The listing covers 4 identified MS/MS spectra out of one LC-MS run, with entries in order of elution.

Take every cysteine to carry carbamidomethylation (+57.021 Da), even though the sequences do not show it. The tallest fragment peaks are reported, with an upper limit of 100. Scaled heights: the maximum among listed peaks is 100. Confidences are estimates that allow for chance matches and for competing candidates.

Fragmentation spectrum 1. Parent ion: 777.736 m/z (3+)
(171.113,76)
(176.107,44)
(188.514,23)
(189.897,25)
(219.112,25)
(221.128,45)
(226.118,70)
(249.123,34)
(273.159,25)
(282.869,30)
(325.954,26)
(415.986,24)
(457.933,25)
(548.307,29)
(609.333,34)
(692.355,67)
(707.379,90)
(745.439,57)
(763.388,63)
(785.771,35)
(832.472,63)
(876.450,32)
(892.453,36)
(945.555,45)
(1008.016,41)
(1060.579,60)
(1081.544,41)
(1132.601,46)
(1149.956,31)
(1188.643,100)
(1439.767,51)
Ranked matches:
* VAFTGSTEVGHLIQQASGSSNLK - probable, 90%
Mods: none
Calculated mass: 2330.1866 Da
Annotation: 548.307 = y5 | 692.355 = y7 | 763.388 = y8 | 1132.601 = y11 | 1439.767 = y14 | 171.113 = b2 | 892.453 = b9 | 876.450 = y17-NH3++

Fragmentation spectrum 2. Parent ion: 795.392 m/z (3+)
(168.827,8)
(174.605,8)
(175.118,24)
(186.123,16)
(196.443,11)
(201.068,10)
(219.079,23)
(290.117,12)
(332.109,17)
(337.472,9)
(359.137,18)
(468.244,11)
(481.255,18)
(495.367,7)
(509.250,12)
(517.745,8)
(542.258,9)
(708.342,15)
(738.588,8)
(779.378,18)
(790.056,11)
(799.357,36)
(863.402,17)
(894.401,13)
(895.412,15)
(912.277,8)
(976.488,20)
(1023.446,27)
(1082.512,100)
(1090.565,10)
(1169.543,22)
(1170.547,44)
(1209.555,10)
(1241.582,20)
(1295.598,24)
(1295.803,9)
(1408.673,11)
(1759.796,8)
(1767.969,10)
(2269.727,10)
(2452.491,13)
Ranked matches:
* (pyro)-QLFHPEQLISGKEDAANNYAR - probable, 90%
Mods: cyclisation to pyroglutamate on the N-terminus
Calculated mass: 2383.1557 Da
Annotation: 175.118 = y1 | 708.342 = y6 | 779.378 = y7 | 894.401 = y8 | 1023.446 = y9 | 1295.598 = y12 | 1408.673 = y13 | 509.250 = b4 | 863.402 = b7 | 976.488 = b8 | 481.255 = a4 | 468.244 = internal PEQL

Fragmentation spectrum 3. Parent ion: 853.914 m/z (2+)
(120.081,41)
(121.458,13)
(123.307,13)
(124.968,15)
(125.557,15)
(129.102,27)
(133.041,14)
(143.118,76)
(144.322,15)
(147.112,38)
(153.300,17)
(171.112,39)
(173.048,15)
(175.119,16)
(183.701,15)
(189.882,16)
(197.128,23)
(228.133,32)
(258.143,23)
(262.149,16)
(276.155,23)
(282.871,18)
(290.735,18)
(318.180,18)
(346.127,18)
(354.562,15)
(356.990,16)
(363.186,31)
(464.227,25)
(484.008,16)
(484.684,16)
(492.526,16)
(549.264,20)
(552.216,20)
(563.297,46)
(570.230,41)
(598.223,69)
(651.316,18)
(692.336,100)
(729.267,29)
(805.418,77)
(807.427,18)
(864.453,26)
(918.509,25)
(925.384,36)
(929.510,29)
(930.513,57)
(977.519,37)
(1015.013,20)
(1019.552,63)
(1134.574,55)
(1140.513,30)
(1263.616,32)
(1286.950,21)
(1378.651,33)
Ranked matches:
* GLGTDEDTLIEVMASR - secure, 99%
Mods: none
Calculated mass: 1705.8193 Da
Annotation: 175.119 = y1 | 262.149 = y2 | 464.227 = y4 | 563.297 = y5 | 692.336 = y6 | 805.418 = y7 | 918.509 = y8 | 1019.552 = y9 | 1134.574 = y10 | 1263.616 = y11 | 1378.651 = y12 | 171.112 = b2 | 228.133 = b3 | 143.118 = a2

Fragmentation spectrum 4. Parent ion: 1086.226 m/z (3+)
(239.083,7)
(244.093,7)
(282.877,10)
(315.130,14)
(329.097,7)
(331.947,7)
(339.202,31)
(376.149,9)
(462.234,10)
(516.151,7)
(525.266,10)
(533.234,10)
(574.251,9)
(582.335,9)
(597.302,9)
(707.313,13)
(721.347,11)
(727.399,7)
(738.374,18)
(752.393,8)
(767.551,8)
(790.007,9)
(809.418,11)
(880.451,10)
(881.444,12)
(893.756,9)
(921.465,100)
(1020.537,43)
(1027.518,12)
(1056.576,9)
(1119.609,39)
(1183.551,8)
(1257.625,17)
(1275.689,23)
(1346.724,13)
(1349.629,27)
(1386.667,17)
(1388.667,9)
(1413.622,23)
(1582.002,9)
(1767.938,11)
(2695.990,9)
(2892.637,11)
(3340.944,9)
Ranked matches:
* ALQDPNVAAFMVEPIQGEAGVVVPDQGYLTK - probable, 90%
Mods: none
Calculated mass: 3255.6486 Da
Annotation: 921.465 = y8 | 1020.537 = y9 | 1119.609 = y10 | 1275.689 = y12 | 1346.724 = y13 | 525.266 = b5 | 738.374 = b7 | 809.418 = b8 | 880.451 = b9 | 1027.518 = b10 | 1257.625 = b12 | 1386.667 = b13 | 721.347 = b7-NH3 | 244.093 = internal QD | 315.130 = internal QGE | 339.202 = internal PIQ | 462.234 = internal QGYL

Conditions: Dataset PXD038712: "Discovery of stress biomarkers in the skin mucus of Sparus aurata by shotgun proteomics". The specimen is from Sparus aurata. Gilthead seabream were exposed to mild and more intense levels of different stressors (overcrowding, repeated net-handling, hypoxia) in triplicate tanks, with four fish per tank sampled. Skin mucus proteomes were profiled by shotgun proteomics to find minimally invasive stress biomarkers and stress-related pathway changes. Recorded for this sample: material: skin mucus; treatment: hypoxia. Digestion of the proteins employed trypsin. The instrument in this experiment was Q Exactive.